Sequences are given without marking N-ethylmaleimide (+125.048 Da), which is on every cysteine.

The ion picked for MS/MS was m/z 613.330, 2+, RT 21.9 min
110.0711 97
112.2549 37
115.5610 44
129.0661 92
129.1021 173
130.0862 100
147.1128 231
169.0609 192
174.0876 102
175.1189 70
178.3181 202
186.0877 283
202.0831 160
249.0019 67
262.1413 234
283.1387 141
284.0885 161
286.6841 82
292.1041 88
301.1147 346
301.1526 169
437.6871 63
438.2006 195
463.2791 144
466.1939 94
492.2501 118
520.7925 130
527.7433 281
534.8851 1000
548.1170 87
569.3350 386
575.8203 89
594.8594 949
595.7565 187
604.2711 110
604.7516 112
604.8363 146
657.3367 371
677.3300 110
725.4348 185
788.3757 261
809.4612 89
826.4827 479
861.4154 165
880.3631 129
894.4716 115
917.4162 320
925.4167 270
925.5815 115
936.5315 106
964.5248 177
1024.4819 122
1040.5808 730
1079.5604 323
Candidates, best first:
#1 GQDVTRPPLDK (confidence 99%)
Modified residues: none
Calculated mass: 1224.6463 Da
Intensity explained: 44%
Bond coverage: 7 of 10
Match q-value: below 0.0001
Order not shown by the fragments: G1-Q2, P7-L9
Identified fragments: 129.1021: y1-H2O, 130.0862: y1-NH3, 147.1128: y1, 169.0609: b2-NH3, 186.0877: b2, 262.1413: y2, 284.0885: b3-NH3, 301.1147: b3, 463.2791: y8(2+), 520.7925: y9(2+), 569.3350: y5, 575.8203: y10-H2O(2+), 657.3367: b6, 725.4348: y6, 809.4612: y7-NH3, 826.4827: y7, 936.5315: a9, 964.5248: b9, 1040.5808: y9, 1079.5604: b10

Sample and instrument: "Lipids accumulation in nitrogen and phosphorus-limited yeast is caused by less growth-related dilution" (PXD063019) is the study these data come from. The study covers Yarrowia lipolytica and Rhodotorula toruloides. Sample details: strain: IFO0880; material: cells; method: label-free data-dependent acquisition, Orbitrap Fusion Lumos. The enzyme used for digestion was trypsin. The method of fragmentation was HCD.